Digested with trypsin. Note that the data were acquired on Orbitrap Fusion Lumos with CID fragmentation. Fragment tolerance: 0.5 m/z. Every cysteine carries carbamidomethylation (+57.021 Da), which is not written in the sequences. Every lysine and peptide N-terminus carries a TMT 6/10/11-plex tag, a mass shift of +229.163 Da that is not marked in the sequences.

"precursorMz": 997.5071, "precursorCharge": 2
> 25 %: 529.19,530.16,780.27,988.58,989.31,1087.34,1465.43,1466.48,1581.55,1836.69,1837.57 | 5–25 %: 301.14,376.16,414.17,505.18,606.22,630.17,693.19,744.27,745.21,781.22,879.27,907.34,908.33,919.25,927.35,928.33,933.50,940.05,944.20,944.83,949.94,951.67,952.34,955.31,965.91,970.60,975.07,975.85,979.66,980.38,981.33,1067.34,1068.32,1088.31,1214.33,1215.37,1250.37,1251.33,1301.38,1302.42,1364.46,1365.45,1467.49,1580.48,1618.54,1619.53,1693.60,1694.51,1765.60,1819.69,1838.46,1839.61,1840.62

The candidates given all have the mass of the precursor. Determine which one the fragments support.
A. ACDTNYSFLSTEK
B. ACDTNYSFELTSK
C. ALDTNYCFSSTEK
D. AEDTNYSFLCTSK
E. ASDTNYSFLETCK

C; ALDTNYCFSSTEK.

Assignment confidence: near certain
Labelled peaks: 301.14 b1; 376.16 y1; 414.17 b2; 505.18 y2; 529.19 b3; 530.16 b3 iso1; 606.22 y3; 630.17 b4; 693.19 y4; 744.27 b5; 780.27 y5; 781.22 y5 iso1; 879.27 a6; 907.34 b6; 908.33 b6 iso1; 927.35 y6; 928.33 y6 iso1; 988.58 parent-H2O^2+; 1067.34 b7; 1068.32 b7 iso1; 1087.34 y7; 1088.31 y7 iso1; 1214.33 b8; 1250.37 y8; 1251.33 y8 iso1; 1301.38 b9; 1364.46 y9; 1465.43 y10; 1580.48 y11; 1618.54 b12; 1693.60 y12; 1694.51 y12 iso1